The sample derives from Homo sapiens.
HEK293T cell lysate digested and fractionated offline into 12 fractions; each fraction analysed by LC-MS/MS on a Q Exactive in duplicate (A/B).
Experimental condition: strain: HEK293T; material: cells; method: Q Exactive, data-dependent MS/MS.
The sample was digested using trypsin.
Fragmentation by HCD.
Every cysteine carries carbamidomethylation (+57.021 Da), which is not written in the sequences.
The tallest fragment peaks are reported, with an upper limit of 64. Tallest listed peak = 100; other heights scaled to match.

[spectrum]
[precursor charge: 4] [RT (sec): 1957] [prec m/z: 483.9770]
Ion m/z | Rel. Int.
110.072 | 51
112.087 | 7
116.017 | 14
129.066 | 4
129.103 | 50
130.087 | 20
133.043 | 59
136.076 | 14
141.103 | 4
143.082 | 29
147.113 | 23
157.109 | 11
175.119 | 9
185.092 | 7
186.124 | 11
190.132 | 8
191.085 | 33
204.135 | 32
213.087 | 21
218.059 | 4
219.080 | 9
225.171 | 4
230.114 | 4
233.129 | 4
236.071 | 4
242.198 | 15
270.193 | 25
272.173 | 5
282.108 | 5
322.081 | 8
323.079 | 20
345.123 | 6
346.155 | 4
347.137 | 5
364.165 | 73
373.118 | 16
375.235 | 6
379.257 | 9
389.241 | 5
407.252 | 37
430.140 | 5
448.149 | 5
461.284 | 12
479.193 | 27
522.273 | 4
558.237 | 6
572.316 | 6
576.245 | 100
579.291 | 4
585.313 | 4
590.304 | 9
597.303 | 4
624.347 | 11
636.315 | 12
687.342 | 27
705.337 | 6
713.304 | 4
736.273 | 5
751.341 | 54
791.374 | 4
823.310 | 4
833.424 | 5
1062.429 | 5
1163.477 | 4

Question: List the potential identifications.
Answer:
1. RIHTGERPYSCPDCGK (prob. 99%)

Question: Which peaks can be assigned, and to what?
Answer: 110.072 = imm H, 112.087 = imm R-NH3, 129.103 = y1-H2O, 130.087 = y1-NH3, 133.043 = imm C(cam), 136.076 = imm Y, 147.113 = y1, 185.092 = PD-CO internal, 186.124 = y2-H2O, 204.135 = y2, 213.087 = PD internal, 218.059 = CG internal, 242.198 = a2, 270.193 = b2, 345.123 = SCP internal, 346.155 = y3-H2O, 347.137 = y3-NH3, 364.165 = y3, 373.118 = CPD internal, 379.257 = a3, 389.241 = b3-H2O, 407.252 = b3, 430.140 = PDCG internal, 479.193 = y4, 558.237 = y5-H2O, 576.245 = y5, 590.304 = b10-H2O(2+), 713.304 = y12(2+), 736.273 = y6, 823.310 = y7

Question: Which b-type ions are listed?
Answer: b2 and b3.

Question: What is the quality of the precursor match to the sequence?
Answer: Theoretical m/z = 483.9755, thus error = +3.0 ppm.

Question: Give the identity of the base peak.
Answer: m/z 576.245 is assigned as y5, that is, the last 5 residues (PDCGK), charge 1+.

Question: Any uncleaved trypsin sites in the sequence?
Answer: Cleavage was missed after R1, for a total of 1.